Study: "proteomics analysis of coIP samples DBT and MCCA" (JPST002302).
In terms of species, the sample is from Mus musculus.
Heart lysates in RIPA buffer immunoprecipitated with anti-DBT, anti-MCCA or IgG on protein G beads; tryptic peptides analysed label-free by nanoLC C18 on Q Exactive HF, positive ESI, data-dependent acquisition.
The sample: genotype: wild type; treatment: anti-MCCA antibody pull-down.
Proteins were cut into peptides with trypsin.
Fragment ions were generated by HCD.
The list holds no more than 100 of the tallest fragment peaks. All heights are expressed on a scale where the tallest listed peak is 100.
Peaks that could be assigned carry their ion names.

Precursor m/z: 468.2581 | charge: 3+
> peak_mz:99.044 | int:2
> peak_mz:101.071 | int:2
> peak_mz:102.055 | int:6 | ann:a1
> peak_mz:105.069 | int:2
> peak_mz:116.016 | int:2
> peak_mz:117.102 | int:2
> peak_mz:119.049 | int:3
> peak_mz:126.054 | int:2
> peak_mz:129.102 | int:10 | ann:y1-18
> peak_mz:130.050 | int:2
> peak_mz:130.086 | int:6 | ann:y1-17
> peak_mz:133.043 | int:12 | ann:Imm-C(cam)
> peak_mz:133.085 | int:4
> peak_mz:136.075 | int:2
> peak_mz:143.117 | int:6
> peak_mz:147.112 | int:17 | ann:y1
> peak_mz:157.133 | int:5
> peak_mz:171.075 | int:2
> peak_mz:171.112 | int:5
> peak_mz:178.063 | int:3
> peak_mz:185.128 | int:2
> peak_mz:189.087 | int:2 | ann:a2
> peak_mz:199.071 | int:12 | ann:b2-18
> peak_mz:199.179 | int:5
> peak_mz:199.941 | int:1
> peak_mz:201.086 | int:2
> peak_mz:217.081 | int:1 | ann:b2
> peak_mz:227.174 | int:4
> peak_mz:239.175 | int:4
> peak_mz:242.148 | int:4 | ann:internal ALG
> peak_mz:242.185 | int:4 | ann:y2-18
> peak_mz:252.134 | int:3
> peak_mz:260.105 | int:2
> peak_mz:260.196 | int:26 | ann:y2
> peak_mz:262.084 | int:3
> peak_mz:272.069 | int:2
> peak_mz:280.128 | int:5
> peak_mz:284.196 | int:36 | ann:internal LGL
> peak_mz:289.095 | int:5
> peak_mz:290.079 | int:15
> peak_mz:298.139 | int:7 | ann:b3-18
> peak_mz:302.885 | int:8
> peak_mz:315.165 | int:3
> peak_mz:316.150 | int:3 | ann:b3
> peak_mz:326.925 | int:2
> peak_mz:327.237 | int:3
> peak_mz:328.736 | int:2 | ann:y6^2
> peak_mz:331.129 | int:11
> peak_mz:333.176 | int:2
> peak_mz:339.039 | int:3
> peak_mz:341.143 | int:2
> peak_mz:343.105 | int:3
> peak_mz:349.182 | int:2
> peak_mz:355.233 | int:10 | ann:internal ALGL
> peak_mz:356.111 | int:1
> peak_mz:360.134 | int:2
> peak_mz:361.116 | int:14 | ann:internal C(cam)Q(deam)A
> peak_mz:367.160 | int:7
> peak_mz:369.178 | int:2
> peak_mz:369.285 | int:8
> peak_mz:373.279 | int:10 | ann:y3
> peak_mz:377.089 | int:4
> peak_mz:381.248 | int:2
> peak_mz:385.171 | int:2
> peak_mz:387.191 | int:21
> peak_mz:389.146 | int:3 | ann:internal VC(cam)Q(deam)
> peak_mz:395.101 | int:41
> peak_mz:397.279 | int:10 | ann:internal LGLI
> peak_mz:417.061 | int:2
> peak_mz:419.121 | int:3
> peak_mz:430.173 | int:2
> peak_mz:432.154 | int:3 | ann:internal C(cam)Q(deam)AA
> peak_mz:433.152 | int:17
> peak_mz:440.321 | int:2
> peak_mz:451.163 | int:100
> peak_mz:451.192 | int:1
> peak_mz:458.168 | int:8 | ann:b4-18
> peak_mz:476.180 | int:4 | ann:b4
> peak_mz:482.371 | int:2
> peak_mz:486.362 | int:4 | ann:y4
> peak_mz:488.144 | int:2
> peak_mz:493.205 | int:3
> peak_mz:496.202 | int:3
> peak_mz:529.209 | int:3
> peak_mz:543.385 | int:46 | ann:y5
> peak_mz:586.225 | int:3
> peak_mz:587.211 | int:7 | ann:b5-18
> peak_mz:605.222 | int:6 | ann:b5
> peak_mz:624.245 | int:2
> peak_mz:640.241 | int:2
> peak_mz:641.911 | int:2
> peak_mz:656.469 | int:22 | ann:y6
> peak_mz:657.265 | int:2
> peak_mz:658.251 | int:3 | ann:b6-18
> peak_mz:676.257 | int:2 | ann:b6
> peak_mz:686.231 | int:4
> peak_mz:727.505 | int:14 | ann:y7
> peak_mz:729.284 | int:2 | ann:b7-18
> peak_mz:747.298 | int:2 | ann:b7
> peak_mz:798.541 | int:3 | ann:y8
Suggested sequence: ESVC(cam)Q(deam)AALGLILK
Assignment confidence: 99%
Error: -0.9 ppm
Explained intensity: 45%
Source protein: Methylcrotonoyl-CoA carboxylase subunit alpha, mitochondrial (Mccc1, Q99MR8)
Neutral mass: 1401.752 Da
Order not fixed by the main ion series: E1-S2